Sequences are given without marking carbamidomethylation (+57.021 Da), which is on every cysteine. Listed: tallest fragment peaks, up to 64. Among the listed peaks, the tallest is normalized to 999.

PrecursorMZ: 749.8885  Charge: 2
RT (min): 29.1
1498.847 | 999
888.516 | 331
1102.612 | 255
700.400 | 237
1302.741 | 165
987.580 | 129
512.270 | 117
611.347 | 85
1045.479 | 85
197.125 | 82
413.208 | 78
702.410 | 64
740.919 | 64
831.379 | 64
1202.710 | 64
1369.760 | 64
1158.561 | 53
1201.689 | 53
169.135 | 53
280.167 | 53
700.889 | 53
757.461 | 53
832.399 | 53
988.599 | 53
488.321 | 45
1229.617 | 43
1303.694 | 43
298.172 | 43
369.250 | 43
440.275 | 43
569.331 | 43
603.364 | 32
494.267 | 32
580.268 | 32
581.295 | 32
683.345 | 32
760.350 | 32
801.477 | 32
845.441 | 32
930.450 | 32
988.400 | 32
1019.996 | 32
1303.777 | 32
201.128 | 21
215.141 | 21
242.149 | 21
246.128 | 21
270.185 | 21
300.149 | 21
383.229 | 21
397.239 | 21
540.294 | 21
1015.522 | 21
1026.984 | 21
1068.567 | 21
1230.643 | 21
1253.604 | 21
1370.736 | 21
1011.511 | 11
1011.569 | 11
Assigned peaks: 760.350: y6, 831.379: y7, 930.450: y8, 1045.479: y9, 1158.561: y10, 1229.617: y11, 270.185: b3, 569.331: b6
Likeliest peptide: VGIALDVASSEFYK
Confidence: very likely, 90%
Mods: none | Formula: C69H107N15O22 | Bond coverage: 6 of 13 | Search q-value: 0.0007

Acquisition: Experimental condition: organism: Schwanniomyces etchellsii; strain: CECT 11406; material: yeast cells. The proteins had been digested by trypsin. Measured on TripleTOF 6600+.